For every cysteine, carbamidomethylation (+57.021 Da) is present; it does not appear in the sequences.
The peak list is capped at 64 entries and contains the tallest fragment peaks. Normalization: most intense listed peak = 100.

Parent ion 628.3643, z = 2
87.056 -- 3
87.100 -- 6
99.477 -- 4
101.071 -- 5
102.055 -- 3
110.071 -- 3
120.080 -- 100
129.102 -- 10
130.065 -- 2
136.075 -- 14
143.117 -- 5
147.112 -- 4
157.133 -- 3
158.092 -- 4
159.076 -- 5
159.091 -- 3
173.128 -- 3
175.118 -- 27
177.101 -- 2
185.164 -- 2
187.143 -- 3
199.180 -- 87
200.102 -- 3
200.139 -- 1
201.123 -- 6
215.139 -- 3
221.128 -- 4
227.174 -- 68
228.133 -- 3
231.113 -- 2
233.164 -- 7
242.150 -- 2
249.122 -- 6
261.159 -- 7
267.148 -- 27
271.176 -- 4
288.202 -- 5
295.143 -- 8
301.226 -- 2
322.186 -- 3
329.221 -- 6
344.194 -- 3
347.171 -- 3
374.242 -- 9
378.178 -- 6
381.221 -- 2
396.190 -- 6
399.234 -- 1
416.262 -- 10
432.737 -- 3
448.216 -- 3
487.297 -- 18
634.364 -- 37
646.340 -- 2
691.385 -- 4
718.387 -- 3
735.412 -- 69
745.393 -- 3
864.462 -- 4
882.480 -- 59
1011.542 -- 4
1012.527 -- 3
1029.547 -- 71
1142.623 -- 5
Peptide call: LLFFTFAQIR
Chance of being right: 99%
Modified residues: none
Precursor error: +1.2 ppm
Explained intensity: 86%
Bonds covered: 9 of 9
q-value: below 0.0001
Protein: Large ribosomal subunit protein uL5c (rpl5, A0T0J1)
Organism: Phaeodactylum tricornutum
Measured neutral mass: 1254.714 Da
Residues whose order the peaks leave open: none
Fragment annotation:
87.056 -- 3 [?]
87.100 -- 6 [?]
99.477 -- 4 [?]
101.071 -- 5 [Imm-Q]
102.055 -- 3 [?]
110.071 -- 3 [?]
120.080 -- 100 [Imm-F]
129.102 -- 10 [?]
130.065 -- 2 [?]
136.075 -- 14 [?]
143.117 -- 5 [?]
147.112 -- 4 [?]
157.133 -- 3 [?]
158.092 -- 4 [y1-NH3+]
159.076 -- 5 [?]
159.091 -- 3 [?]
173.128 -- 3 [?]
175.118 -- 27 [y1+]
177.101 -- 2 [?]
185.164 -- 2 [?]
187.143 -- 3 [?]
199.180 -- 87 [a2+]
200.102 -- 3 [int AQ]
200.139 -- 1 [?]
201.123 -- 6 [?]
215.139 -- 3 [?]
221.128 -- 4 [int FT-CO]
227.174 -- 68 [b2+]
228.133 -- 3 [?]
231.113 -- 2 [int FT-H2O]
233.164 -- 7 [int LF-CO]
242.150 -- 2 [int QI]
249.122 -- 6 [int FT]
261.159 -- 7 [int LF]
267.148 -- 27 [int FF-CO]
271.176 -- 4 [y2-NH3+]
288.202 -- 5 [y2+]
295.143 -- 8 [int FF]
301.226 -- 2 [?]
322.186 -- 3 [?]
329.221 -- 6 [?]
344.194 -- 3 [?]
347.171 -- 3 [int FAQ]
374.242 -- 9 [b3+]
378.178 -- 6 [int FFT-H2O]
381.221 -- 2 [?]
396.190 -- 6 [int FFT]
399.234 -- 1 [y3-NH3+]
416.262 -- 10 [y3+]
432.737 -- 3 [y7-H2O++]
448.216 -- 3 [int TFAQ]
487.297 -- 18 [y4+]
634.364 -- 37 [y5+]
646.340 -- 2 [?]
691.385 -- 4 [?]
718.387 -- 3 [y6-NH3+]
735.412 -- 69 [y6+]
745.393 -- 3 [?]
864.462 -- 4 [y7-H2O+]
882.480 -- 59 [y7+]
1011.542 -- 4 [y8-H2O+]
1012.527 -- 3 [y8-NH3+]
1029.547 -- 71 [y8+]
1142.623 -- 5 [y9+]

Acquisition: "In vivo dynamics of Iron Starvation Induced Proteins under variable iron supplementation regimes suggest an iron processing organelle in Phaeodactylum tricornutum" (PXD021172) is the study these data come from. Sample origin: Phaeodactylum tricornutum. Recorded for this sample: material: cells. Cleavage enzyme: trypsin. Data acquired on Q Exactive Plus.